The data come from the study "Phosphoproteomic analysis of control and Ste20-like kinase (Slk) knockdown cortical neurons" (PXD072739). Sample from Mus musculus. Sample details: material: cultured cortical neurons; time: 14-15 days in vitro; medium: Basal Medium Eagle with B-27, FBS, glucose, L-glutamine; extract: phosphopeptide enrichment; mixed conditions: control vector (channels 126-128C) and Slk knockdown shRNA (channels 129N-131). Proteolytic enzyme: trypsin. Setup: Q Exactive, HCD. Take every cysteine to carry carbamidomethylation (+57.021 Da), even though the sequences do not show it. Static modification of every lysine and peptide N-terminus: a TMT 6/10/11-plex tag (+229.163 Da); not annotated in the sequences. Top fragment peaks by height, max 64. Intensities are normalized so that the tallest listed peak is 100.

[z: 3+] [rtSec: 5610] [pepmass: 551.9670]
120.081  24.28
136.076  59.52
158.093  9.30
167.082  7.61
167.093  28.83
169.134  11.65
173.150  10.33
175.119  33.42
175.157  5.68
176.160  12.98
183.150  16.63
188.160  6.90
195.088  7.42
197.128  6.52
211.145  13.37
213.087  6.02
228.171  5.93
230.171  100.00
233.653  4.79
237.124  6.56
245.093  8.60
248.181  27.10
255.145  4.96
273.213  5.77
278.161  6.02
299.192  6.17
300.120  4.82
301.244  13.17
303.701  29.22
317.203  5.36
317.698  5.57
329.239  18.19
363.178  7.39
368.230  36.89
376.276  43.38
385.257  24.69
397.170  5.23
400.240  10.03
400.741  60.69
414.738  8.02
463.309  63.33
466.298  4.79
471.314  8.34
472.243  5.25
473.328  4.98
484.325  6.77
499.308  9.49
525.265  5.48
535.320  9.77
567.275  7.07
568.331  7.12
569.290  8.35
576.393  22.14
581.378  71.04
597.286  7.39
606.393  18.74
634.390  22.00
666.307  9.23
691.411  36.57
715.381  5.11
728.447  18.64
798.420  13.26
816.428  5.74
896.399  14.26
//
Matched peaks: 230.17 [cleaved tag], 581.38 [y5], 368.23 [y3-NH3], 691.41 [b5-H3PO4], 175.12 [y1], 385.26 [y3], 120.08 [imm F], 634.39 [b4-H3PO4], 728.45 [y6], 329.24 [b1], 301.24 [a1], 535.32 [b3-H3PO4], 158.09 [y1-NH3], 414.74 [b6-H3PO4++], 484.33 [y4], 317.70 [b4-H3PO4++], 233.65 [b2++], 466.30 [b2]
Best match: VHS(ph)VGHFPVPIR
Estimated confidence: near certain, 99%
Elemental formula: C71[13C]4H118N20[15N]O19P
Theoretical neutral mass: 1652.8755 Da
Precursor error: +2.2 ppm
Intensity explained: 41%
Bonds covered: 7 of 11
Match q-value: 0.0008
Source protein: SLAIN motif-containing protein 1 (Slain1, Q68FF7)
Neutral mass: 1652.879 Da